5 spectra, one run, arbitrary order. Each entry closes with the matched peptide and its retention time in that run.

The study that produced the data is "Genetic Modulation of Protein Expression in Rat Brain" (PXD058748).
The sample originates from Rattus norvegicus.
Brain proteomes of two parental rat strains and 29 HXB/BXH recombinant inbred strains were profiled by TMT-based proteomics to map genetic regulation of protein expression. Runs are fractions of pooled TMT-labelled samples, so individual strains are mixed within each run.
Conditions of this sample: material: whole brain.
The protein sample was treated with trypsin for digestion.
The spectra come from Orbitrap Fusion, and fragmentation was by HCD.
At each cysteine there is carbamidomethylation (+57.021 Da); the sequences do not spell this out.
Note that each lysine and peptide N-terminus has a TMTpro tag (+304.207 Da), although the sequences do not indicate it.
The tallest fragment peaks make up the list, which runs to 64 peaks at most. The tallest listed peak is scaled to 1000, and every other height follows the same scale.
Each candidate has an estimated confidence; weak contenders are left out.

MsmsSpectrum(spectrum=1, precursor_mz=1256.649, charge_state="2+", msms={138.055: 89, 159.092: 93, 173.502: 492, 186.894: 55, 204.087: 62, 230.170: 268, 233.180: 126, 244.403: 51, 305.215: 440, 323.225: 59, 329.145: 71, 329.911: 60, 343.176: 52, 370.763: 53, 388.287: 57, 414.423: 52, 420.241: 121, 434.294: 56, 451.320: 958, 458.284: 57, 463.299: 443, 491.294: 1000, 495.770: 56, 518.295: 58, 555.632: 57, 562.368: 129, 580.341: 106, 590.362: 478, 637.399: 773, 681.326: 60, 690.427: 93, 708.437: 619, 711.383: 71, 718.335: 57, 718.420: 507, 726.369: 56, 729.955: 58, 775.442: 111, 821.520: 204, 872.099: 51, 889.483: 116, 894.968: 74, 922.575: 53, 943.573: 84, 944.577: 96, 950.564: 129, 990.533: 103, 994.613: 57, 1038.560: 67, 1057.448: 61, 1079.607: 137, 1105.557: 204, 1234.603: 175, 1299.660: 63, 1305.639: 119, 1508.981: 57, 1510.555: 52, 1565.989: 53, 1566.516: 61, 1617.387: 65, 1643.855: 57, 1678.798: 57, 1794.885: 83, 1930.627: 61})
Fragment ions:
451.320  y1
637.399  y2
708.437  y3
821.520  y4
950.564  y5
1079.607  y6
1794.885  y13
491.294  b1
590.362  b2
718.420  b3
775.442  b4
889.483  b5
990.533  b6
1105.557  b7
1234.603  b8
1305.639  b9
434.294  y1-NH3
463.299  a1
562.368  a2
690.427  a3
329.145  int(EAQ)
159.092  imm. W
305.215  intact tag
Plausible peptides:
1) WVQGNTDEAQEELAWK [99%]
tR = 81.6 min

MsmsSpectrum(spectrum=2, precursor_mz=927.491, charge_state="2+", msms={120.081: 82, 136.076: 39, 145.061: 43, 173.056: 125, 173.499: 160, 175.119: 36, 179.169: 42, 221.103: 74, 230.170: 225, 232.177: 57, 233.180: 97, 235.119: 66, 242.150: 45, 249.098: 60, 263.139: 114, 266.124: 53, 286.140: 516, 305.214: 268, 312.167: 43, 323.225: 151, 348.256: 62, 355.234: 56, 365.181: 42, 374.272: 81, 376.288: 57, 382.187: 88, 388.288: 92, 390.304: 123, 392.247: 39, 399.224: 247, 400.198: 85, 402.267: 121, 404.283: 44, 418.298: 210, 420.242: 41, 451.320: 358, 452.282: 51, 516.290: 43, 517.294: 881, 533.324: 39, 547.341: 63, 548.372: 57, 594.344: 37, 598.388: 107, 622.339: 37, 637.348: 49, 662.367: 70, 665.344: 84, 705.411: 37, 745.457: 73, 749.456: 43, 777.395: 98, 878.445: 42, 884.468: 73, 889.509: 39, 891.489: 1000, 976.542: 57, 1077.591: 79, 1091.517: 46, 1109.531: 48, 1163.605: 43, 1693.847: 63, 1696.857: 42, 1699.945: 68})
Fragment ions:
451.320  y1
598.388  y2
745.457  y3
889.509  y5
976.542  y6
1077.591  y7
418.298  b1
547.341  b2
662.367  b3
777.395  b4
878.445  b5
1109.531  b8
1091.517  b8-H2O
390.304  a1
120.081  imm. F
305.214  intact tag
Plausible peptides:
1) LEDDTSGSFFK [99%]
tR = 70.7 min

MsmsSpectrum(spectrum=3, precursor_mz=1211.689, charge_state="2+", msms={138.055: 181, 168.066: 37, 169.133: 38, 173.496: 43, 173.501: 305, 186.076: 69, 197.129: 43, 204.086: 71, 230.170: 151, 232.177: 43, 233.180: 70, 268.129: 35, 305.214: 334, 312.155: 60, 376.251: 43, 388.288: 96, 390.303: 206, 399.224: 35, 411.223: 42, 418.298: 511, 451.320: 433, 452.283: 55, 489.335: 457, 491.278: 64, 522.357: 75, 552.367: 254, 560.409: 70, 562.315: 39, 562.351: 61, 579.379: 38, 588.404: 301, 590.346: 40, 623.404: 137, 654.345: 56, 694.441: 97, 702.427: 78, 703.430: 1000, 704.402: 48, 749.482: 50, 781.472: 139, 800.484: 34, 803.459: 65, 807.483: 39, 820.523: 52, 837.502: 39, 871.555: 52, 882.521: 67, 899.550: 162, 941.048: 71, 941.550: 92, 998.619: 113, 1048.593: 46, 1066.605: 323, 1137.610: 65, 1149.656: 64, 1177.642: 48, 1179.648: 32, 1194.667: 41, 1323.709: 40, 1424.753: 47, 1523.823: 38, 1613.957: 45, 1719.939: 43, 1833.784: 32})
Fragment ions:
451.320  y1
552.367  y2
623.404  y3
694.441  y4
781.472  y5
882.521  y6
1066.605  y8
1194.667  y9
1323.709  y10
1424.753  y11
1523.823  y12
1719.939  y14
418.298  b1
489.335  b2
588.404  b3
703.430  b4
800.484  b5
899.550  b6
998.619  b7
1048.593  y8-H2O
1177.642  y9-NH3
390.303  a1
560.409  a3
871.555  a6
169.133  int(PV-CO)
197.129  int(PV)
312.155  int(VDP)
411.223  int(VDPV)
654.345  int(PVVTEQ)
305.214  intact tag
Plausible peptides:
1) IAVDPVVTEQPSTSAATK [99%]
tR = 64.6 min

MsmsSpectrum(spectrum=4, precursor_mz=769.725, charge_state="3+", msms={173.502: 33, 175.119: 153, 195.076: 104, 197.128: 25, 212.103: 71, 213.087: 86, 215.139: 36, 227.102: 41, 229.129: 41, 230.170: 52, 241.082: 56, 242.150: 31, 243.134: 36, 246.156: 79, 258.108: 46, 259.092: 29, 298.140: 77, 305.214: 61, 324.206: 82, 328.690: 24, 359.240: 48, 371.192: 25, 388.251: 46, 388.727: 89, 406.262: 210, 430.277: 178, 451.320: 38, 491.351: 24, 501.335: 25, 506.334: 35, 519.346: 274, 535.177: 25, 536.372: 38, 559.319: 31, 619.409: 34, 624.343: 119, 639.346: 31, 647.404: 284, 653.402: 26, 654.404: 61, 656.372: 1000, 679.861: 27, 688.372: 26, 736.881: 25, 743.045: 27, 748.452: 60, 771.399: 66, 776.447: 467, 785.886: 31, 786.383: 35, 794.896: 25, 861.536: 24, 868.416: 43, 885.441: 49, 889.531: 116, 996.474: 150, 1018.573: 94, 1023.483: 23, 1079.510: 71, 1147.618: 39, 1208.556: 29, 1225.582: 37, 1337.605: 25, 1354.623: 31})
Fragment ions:
175.119  y1
246.156  y2
359.240  y3
430.277  y4
559.319  y5
656.372  y6
328.690  y6^2
771.399  y7
885.441  y8
406.262  b1
519.346  b2
647.404  b3
776.447  b4
889.531  b5
1018.573  b6
1147.618  b7
229.129  y2-NH3
639.346  y6-NH3
868.416  y8-NH3
996.474  y9-NH3
1225.582  y11-CH4SO
1354.623  y12-CH4SO
501.335  b2-H2O
491.351  a2
619.409  a3
748.452  a4
861.536  a5
213.087  int(DP)
215.139  int(EL-CO)
227.102  int(PE)
241.082  int(EE-H2O)
242.150  int(LQ)
243.134  int(EL)
258.108  int(QE)
259.092  int(EE)
298.140  int(PEA)
371.192  int(LQE)
305.214  intact tag
Plausible peptides:
1) TLQELEEM(ox)QNDPEAIAR [90%]
tR = 51.7 min

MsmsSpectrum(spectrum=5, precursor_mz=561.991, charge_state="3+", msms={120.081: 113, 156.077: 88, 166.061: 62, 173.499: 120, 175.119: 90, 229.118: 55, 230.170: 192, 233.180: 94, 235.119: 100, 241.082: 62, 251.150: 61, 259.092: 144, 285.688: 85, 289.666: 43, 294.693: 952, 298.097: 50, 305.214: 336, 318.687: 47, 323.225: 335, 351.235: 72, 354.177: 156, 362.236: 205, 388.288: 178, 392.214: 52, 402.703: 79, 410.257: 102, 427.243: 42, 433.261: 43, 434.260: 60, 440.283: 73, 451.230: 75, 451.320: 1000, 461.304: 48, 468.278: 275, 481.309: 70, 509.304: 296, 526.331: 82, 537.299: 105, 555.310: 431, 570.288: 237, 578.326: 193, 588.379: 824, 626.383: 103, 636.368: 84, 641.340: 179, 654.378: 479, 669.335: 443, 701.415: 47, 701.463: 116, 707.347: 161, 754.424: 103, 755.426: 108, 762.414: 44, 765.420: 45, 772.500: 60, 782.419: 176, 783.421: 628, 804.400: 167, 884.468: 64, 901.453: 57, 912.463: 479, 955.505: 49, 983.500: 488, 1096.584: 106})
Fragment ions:
451.320  y1
588.379  y2
294.693  y2^2
701.463  y3
351.235  y3^2
772.500  y4
468.278  b1
555.310  b2
654.378  b3
783.421  b4
912.463  b5
983.500  b6
1096.584  b7
537.299  b2-H2O
636.368  b3-H2O
440.283  a1
626.383  a3
755.426  a4
884.468  a5
955.505  a6
229.118  int(VE)
241.082  int(EE-H2O)
251.150  int(IH)
259.092  int(EE)
451.230  int(EAIH)
305.214  intact tag
Plausible peptides:
1) YSVEEAIHK [99%]
tR = 47.2 min